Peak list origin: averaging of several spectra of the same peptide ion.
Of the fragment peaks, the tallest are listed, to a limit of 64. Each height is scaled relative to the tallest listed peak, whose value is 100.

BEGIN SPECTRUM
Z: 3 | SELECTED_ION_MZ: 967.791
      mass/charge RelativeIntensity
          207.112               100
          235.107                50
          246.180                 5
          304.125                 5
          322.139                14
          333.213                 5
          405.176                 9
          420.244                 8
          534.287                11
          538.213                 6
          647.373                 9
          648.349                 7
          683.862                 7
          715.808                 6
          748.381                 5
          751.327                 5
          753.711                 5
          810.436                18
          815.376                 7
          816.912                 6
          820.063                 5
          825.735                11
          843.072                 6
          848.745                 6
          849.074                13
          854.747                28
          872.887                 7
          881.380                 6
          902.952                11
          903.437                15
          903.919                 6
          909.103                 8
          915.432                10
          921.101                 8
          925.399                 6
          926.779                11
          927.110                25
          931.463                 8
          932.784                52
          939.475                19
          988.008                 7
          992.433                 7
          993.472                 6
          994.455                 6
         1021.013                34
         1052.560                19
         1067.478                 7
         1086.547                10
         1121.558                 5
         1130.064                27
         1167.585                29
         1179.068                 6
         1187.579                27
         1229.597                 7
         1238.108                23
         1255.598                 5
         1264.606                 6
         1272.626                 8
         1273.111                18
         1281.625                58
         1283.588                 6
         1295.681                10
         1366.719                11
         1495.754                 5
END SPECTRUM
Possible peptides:
1. AYSTDS[+57.0215]NMLGATHEAKDLEYLNSSVK | 99%
Elemental formula: C123H193N33O46S
Calculated mass: 2900.3498 Da
Taxon: Escherichia coli
Residues the ladder does not order: A1-Y2, T4-D5, S6-M8, A11-T12, V25-K26
Labelled peaks: 207.11 [a2]; 235.11 [b2]; 1167.59 [y10]; 1052.56 [y9]; 939.48 [y8]; 810.44 [y7]; 322.14 [b3]; 534.29 [y5]; 902.95 [y16(2+)]; 1366.72 [y12]; 1295.68 [y11]; 647.37 [y6]; 405.18 [b4-H2O]; 420.24 [y4]; 931.46 [y17(2+)]; 988.01 [y18(2+)]; 683.86 [y12(2+)]; 648.35 [y11(2+)]; 816.91 [y14(2+)]; 925.40 [b17(2+)]; 538.21 [b5]; 748.38 [y13(2+)]; 246.18 [y2]; 304.13 [b3-H2O]; 1495.75 [y13]; 333.21 [y3]

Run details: The biological source of the sample is Escherichia coli. Fragmentation mode: HCD.